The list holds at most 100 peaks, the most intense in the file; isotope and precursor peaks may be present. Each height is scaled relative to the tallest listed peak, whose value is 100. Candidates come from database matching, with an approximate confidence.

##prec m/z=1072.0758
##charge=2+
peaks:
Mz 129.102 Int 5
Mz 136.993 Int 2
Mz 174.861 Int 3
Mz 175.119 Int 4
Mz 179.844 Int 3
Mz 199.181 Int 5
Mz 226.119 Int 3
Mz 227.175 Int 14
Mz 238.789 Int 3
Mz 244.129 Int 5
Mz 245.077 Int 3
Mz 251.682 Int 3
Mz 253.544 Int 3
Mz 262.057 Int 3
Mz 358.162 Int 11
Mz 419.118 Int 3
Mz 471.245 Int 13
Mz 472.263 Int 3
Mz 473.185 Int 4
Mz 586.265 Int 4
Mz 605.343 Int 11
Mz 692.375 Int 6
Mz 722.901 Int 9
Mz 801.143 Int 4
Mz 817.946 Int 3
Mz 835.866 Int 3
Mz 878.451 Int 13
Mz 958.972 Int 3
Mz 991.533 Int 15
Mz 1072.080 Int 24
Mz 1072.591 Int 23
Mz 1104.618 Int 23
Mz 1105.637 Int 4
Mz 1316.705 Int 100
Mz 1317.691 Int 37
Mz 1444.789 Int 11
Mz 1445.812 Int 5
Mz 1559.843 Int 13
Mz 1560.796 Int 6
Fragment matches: {"175.119": "y1 +R", "605.343": "y5", "692.375": "y6 +S", "878.451": "y7 +W", "991.533": "y8 +L", "1104.618": "y9 +L", "1316.705": "y11 +PD", "1444.789": "y12 +K", "722.901": "y12(2+)", "1559.843": "y13 +D", "227.175": "b2 +IL", "471.245": "b4 +ED", "199.181": "a2", "1072.080": "precursor(2+)", "244.129": "internal DK", "245.077": "internal ED", "358.162": "internal LED", "473.185": "internal EDLD", "1072.591": "precursor(2+)+i"}
Proposed peptide: ILEDLDKPDLLWSPYGLR (confident, 99%)
Elemental formula: C100H155N23O29
Error: +0.4 ppm
Share of listed intensity explained: 75%
Backbone bonds with an ion: 11 of 17
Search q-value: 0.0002
Organism: Trichoplusia ni

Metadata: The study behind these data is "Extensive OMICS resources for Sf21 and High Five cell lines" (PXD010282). The study's record names Spodoptera frugiperda and Trichoplusia ni. For digestion, trypsin was used. These are deconvoluted peaks, so an ion of higher charge, the precursor included, can appear at its 1+ m/z.